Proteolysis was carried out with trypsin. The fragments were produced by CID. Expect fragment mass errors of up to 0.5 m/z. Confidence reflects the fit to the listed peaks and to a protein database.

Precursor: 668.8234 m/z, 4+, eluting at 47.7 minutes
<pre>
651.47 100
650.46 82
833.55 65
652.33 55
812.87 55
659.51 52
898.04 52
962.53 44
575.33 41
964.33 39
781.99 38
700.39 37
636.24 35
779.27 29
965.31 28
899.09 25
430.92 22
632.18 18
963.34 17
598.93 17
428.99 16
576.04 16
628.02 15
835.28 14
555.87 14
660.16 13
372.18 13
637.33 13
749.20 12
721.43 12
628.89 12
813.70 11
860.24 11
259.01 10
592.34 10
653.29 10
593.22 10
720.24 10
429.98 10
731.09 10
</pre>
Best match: VHTPSGAVEECYVSELDSDKHTIR (90%)
Modifications: none
Elemental formula: C113H178N32O41S
Calculated monoisotopic mass: 2671.2548 Da
Precursor mass error: +3.6 ppm
Explained intensity: 43%
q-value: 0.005
What each peak is:
| m/z | ion |
|---|---|
| 372.18 | y3-NH3 |
| 428.99 | y7^2+ |
| 555.87 | b11^2+ |
| 650.46 | b7 |
| 700.39 | y12^2+ |
| 721.43 | b14-H2O^2+ or a8 |
| 749.20 | b8 |
| 779.27 | y21^3+ |
| 781.99 | y13^2+ |
| 812.87 | y22^3+ |
| 833.55 | y14^2+ |
| 898.04 | y15^2+ |
| 962.53 | y16^2+ |